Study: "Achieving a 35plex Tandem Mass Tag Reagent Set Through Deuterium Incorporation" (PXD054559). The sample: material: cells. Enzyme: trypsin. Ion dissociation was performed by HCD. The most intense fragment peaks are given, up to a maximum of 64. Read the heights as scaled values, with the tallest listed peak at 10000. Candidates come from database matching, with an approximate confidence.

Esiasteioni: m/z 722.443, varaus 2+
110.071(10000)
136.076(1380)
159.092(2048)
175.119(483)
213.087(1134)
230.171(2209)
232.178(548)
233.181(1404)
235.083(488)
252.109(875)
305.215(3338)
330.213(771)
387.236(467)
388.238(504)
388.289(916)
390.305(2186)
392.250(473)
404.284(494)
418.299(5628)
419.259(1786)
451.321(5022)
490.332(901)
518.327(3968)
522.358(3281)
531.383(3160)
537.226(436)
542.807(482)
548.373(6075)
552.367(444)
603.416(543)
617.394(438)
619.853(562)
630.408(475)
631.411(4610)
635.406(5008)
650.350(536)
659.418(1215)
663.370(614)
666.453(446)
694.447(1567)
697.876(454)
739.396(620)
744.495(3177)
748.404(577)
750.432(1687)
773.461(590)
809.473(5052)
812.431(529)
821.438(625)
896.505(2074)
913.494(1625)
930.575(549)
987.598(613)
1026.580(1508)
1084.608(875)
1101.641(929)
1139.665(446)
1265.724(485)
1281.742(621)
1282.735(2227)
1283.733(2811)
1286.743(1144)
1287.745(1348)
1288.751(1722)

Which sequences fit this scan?
[TMTpro]-LLYDSPK[TMTpro] (99%)

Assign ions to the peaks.
136.076 imm. Y, 305.215 cleaved tag, 390.305 a1, 418.299 b1, 451.321 y1, 531.383 b2, 548.373 y2, 617.394 y3-18, 635.406 y3, 666.453 a3, 694.447 b3, 750.432 y4, 809.473 b4, 896.505 b5, 913.494 y5, 1026.580 y6
Probably mixed in: [TMTpro]-NVIIWGNHSSTQYPDVNHAK[TMTpro] (4+, m/z 722.89): 518.327 b2, 522.358 y2, 631.411 b3, 659.418 y3, 744.495 b4, 773.461 y4, 930.575 b5, 987.598 b6, 1084.608 y7, 1101.641 b7